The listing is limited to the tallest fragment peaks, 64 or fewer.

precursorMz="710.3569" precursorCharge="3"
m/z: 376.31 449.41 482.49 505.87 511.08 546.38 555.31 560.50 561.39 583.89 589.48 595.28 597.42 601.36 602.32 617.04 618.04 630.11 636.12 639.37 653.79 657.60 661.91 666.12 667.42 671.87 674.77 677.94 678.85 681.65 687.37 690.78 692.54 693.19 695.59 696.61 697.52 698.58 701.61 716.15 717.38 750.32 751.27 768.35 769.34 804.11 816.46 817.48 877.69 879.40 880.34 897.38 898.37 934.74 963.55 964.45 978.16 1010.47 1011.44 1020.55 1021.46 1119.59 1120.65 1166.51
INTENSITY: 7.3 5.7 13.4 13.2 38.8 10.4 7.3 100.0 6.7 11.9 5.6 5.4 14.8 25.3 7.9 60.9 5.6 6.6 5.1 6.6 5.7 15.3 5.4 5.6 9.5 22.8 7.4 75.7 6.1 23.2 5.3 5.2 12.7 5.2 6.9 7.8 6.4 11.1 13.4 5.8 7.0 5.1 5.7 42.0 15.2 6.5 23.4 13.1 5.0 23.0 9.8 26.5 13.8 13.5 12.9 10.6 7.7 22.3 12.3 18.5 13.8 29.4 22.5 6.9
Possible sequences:
#1 [+229.1629]-MIDQVFGVLES[+79.9663]PELSR (98%)
Modified residues: a TMT 6/10/11-plex tag on the N-terminus and phosphorylation on S11 | Chemical formula: C88[13C]4H151N21[15N]O31PS | Mass error: +0.5 ppm | Bond coverage: 11 of 15 | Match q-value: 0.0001 | Taxon: Homo sapiens | Precursor neutral mass: 2128.049 Da | Order taken from the database: M1-D3, P12-L14
Fragment annotation:
560.50 b8^2
677.94 parent-H3PO4^3
617.04 b9^2
768.35 y6
511.08 b7^2
1119.59 b8
897.38 y7
601.36 y5
816.46 b5
681.65 b10^2
879.40 y7-H2O
1120.65 b8 isotope
1010.47 y8
1020.55 b7
657.60 y11^2
769.34 y6 isotope
1021.46 b7 isotope
898.37 y7 isotope
934.74 b14^2
505.87 y8^2
817.48 b5 isotope
963.55 b6
1011.44 y8 isotope
583.89 y10^2
546.38 y9-H2O^2
602.32 y5 isotope
978.16 b15^2
555.31 y9^2
717.38 b4
1166.51 y10
751.27 y6-NH3
589.48 b3
750.32 y6-H2O

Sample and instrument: Sample: Homo sapiens. Conditions of this sample: fraction: 5. Protease used: trypsin. Instrument: Orbitrap Fusion Lumos; fragmentation: CID. The fragment scans are low resolution (about ±0.5 m/z).